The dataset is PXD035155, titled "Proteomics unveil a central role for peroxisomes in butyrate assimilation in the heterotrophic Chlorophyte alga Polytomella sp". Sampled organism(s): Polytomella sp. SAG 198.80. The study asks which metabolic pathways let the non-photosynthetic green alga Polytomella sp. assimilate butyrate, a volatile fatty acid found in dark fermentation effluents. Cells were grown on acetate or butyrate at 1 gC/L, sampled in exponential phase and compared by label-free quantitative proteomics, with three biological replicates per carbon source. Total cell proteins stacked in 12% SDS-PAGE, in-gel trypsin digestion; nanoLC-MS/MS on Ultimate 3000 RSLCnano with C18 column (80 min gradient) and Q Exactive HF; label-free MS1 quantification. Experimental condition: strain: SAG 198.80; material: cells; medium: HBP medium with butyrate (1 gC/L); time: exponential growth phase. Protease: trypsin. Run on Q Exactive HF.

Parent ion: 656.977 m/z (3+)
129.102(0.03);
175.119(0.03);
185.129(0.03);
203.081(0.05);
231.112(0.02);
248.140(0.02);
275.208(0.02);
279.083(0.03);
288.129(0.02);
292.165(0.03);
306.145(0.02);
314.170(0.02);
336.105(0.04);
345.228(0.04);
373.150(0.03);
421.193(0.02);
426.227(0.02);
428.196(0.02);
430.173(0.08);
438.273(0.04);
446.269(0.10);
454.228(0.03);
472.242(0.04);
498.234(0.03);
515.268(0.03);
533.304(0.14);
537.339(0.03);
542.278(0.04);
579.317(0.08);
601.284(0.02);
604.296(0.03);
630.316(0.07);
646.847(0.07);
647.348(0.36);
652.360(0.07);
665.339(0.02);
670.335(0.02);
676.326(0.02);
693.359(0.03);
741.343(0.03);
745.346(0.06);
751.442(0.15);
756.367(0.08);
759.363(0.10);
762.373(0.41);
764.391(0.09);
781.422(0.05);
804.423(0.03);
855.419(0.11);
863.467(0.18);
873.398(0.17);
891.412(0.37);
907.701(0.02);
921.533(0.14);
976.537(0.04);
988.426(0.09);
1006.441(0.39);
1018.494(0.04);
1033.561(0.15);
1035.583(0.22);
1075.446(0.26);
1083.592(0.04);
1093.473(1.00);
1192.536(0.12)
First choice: LAESAFGTVSDEDNSTAVR
Probability: 0.99
Molecular formula: C81H129N23O34
Backbone bonds with an ion: 14 of 18
Assigned peaks:
- 1093.473: y10
- 762.373: y7
- 1006.441: y9
- 891.412: y8
- 647.348: y6
- 1075.446: y10-H2O
- 873.398: y8-H2O
- 533.304: y5
- 1192.536: y11
- 759.363: b8-H2O
- 446.269: y4
- 988.426: y9-H2O
- 630.316: y6-NH3
- 745.346: y7-NH3
- 345.228: y3
- 472.242: b5
- 185.129: b2
- 175.119: y1
- 454.228: b5-H2O
- 314.170: b3
- 676.326: b7
- 306.145: internal SAF